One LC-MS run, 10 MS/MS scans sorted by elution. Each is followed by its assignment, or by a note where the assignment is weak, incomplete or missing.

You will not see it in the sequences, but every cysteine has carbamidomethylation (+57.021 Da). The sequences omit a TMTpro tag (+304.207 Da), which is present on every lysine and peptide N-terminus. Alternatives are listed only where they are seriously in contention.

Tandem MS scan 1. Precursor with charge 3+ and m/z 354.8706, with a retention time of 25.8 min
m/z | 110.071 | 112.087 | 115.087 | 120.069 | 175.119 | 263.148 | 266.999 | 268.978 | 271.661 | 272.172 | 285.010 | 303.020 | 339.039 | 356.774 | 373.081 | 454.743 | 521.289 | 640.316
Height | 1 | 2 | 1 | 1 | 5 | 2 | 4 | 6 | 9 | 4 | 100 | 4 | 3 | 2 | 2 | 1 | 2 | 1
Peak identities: 175.119 y1 +R | 271.661 y5^2 | 521.289 b2 +TD | 263.148 y5-17^2 | 640.316 y6-17 | 112.087 Imm-R-17
ID: TDPGRGR (tentative)

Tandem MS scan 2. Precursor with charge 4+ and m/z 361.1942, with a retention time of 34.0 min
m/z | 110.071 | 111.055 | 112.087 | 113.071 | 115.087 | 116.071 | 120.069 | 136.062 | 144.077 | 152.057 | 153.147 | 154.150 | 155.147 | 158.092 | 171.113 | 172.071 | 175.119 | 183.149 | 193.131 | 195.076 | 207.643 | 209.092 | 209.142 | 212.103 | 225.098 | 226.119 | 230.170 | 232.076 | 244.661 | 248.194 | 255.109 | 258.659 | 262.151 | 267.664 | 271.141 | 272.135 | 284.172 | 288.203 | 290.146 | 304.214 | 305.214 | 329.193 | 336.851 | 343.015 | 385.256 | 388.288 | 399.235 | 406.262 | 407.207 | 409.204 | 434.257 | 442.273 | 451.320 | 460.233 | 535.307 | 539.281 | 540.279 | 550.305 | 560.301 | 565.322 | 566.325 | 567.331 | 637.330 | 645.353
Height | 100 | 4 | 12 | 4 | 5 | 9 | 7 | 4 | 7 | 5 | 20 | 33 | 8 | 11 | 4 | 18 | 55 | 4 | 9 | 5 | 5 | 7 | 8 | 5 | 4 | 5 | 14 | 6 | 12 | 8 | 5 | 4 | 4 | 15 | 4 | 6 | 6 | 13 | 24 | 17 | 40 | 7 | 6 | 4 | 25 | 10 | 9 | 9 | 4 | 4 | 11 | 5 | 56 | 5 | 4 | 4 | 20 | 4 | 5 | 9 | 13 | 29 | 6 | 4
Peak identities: 175.119 y1 +R | 288.203 y2 +L | 385.256 y3 +P | 193.131 y3^2 | 434.257 b1 +E | 535.307 b2 +T | 158.092 y1-17 | 406.262 a1 | 226.119 internal-AGP | 110.071 Imm-H | 112.087 Imm-R-17 | 305.214 tag ion
ID: ETCAGPHPLR (speculative)

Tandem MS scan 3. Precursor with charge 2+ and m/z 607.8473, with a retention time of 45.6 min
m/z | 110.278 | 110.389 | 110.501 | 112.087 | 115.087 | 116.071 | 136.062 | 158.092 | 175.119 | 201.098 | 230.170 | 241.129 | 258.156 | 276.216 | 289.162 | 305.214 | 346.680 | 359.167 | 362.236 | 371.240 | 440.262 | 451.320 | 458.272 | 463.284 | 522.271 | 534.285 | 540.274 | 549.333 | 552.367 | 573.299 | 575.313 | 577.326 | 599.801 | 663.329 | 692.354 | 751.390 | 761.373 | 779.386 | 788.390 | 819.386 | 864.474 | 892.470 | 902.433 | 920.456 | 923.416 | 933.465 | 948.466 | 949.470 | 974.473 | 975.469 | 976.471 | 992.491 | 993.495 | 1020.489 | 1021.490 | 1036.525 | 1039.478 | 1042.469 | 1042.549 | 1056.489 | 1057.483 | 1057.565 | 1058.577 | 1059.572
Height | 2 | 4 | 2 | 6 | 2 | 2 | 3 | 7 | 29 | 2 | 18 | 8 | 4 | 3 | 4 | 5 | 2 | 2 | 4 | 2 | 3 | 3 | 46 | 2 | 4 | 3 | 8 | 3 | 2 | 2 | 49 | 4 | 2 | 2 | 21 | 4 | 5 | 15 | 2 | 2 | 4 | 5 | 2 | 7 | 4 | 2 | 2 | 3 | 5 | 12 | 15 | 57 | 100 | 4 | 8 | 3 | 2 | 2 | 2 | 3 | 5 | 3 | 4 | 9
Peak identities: none made
ID: none found

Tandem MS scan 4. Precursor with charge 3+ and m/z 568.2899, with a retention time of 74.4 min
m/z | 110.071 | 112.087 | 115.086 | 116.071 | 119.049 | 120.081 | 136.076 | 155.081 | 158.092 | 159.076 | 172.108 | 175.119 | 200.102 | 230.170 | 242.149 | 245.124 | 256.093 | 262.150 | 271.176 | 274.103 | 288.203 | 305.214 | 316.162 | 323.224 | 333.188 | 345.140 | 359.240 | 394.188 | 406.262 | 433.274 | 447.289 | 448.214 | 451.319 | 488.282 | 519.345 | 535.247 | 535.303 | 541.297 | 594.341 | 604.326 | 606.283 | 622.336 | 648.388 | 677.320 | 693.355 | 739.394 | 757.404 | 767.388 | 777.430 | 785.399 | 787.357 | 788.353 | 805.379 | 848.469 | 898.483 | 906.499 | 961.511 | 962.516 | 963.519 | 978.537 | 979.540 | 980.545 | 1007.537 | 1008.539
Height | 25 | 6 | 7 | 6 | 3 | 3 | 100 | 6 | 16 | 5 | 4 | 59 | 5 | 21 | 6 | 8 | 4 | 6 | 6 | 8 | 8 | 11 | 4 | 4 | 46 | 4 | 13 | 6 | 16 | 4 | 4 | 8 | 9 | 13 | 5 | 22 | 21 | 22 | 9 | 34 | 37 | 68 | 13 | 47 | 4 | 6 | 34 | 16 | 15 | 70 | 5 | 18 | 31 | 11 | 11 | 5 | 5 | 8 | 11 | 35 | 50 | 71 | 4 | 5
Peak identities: none made
ID: unidentified

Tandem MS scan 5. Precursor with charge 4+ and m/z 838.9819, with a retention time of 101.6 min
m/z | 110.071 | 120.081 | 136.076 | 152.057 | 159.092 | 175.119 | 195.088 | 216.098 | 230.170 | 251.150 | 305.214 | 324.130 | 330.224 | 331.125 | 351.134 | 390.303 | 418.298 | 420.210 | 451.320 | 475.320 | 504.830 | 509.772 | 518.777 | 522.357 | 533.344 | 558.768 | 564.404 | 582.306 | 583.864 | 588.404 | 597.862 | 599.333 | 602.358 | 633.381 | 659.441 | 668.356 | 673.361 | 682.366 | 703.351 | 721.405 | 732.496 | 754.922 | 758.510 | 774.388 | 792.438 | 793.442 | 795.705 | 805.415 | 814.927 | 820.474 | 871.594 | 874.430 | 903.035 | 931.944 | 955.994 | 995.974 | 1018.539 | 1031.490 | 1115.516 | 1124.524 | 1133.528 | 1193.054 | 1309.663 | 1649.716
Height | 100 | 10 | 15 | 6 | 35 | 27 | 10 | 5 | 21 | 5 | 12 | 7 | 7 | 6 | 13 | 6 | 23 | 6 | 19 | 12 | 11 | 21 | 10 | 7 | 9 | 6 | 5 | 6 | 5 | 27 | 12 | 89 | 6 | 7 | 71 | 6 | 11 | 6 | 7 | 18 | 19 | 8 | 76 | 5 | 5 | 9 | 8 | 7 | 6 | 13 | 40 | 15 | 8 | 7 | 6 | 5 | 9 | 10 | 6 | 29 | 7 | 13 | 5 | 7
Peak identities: none made
ID: no reliable match

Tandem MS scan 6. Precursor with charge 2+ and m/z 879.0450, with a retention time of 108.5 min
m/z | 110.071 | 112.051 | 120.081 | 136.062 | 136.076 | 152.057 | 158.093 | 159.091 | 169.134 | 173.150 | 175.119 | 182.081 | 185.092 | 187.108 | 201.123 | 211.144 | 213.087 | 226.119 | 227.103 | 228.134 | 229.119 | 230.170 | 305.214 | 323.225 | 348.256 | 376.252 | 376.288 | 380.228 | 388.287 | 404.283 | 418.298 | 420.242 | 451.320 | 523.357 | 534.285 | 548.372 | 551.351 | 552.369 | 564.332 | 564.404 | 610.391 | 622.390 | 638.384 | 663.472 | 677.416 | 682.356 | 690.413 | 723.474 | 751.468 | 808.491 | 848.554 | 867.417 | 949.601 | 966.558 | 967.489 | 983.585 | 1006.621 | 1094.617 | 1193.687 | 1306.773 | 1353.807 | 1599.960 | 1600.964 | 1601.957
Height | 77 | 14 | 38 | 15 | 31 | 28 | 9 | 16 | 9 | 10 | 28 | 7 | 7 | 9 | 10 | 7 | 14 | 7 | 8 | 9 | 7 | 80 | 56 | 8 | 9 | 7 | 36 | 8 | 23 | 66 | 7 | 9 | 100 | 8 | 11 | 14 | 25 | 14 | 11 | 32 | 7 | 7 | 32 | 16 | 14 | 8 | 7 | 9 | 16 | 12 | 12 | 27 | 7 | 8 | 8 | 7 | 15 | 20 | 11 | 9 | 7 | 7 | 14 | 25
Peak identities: 451.320 y1 +K | 552.369 y2 +T | 1353.807 y9 | 404.283 b1 +V | 551.351 b2 +F | 638.384 b3 +S | 1306.773 b9 | 376.288 a1 | 523.357 a2 | 610.391 a3 | 120.081 Imm-F | 305.214 tag ion
ID: VFSNINIITK (speculative); or VFSINNIITK (speculative)
Two adjacent residues could be the other way round.

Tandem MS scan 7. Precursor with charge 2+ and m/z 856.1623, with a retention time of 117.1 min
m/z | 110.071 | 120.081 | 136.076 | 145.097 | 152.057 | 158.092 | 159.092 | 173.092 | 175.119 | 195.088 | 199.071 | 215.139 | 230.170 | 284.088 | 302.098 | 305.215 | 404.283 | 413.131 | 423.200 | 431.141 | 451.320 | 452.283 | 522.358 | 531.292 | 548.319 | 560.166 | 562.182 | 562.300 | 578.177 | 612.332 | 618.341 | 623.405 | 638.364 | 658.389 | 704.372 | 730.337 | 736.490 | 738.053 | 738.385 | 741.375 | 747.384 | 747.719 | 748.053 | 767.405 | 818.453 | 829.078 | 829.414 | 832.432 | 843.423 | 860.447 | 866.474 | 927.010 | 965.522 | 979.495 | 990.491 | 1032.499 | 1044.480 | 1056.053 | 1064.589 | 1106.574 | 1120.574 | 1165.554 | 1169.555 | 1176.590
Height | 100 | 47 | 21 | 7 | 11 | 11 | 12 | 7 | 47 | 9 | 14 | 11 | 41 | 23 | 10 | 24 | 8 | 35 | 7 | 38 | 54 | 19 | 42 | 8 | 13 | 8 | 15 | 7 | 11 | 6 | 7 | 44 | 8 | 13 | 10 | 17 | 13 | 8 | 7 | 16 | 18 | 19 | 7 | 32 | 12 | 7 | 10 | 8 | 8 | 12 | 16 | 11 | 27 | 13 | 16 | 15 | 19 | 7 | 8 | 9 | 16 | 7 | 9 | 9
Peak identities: none made
ID: not identified

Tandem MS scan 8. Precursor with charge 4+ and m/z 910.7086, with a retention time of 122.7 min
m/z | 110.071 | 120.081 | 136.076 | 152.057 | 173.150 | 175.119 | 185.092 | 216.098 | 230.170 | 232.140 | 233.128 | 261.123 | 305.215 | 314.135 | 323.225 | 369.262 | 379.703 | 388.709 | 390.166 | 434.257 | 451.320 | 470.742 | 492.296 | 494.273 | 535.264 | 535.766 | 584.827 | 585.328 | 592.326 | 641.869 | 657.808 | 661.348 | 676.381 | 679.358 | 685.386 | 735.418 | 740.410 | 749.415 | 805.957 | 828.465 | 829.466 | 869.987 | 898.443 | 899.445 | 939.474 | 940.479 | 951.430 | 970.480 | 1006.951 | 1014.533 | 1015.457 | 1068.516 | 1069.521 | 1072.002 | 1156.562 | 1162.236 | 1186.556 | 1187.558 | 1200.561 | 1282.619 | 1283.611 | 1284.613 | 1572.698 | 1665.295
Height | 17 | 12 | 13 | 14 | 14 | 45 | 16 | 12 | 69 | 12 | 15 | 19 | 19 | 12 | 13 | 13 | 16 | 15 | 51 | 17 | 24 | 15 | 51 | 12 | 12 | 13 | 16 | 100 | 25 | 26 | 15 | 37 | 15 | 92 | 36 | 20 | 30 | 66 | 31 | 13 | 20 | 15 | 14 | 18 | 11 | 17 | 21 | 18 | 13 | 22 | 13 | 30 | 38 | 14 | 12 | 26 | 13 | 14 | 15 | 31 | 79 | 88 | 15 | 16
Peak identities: none made
ID: unknown

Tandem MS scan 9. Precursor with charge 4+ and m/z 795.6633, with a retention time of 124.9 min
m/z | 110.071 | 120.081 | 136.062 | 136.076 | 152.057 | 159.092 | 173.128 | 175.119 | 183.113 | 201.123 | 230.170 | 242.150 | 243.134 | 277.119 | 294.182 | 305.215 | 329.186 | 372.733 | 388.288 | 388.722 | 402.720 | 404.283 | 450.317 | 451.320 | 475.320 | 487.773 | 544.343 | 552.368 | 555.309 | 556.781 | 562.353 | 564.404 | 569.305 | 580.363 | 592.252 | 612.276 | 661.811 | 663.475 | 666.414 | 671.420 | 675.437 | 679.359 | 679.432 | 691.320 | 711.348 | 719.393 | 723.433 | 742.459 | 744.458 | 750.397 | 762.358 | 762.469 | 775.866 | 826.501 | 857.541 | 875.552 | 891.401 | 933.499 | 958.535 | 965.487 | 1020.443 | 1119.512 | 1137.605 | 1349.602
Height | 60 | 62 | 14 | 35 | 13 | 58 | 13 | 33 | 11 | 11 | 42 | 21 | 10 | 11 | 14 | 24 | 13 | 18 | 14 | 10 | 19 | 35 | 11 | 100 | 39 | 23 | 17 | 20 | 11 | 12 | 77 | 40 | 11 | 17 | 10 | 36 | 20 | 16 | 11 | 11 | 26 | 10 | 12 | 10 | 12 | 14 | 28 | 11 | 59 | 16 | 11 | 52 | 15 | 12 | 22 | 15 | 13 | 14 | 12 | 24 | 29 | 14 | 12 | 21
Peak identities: none made
ID: not identified

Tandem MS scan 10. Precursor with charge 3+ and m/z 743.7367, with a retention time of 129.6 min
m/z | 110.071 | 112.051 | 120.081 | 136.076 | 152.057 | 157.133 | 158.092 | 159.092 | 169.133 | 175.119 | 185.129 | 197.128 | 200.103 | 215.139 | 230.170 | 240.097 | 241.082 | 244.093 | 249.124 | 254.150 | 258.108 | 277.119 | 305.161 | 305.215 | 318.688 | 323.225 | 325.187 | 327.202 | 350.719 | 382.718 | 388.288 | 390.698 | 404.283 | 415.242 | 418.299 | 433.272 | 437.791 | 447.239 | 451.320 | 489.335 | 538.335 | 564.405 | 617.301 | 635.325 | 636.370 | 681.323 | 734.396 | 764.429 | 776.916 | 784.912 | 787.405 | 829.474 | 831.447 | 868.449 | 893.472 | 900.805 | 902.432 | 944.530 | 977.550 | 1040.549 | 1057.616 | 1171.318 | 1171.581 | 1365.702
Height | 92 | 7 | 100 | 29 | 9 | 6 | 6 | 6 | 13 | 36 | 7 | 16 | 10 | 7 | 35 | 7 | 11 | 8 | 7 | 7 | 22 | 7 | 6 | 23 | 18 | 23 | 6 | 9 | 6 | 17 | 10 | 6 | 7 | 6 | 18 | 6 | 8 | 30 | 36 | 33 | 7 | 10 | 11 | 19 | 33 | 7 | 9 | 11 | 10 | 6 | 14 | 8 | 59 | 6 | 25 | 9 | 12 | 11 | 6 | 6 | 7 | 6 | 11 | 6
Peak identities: none made
ID: no reliable match

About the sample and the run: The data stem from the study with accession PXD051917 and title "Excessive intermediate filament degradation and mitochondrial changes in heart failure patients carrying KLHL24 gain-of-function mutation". The biological source of the sample is Homo sapiens. The study asks how a gain-of-function mutation in the ubiquitin ligase adaptor KLHL24 causes heart failure. It compares patient-derived induced pluripotent stem cell cardiomyocytes carrying the mutation with gene-repaired isogenic controls by TMT proteomics, and patient left ventricle tissue with control tissue by label-free proteomics. Proteins were proteolysed with trypsin. Acquisition details: instrument Orbitrap Exploris 480, fragmentation HCD.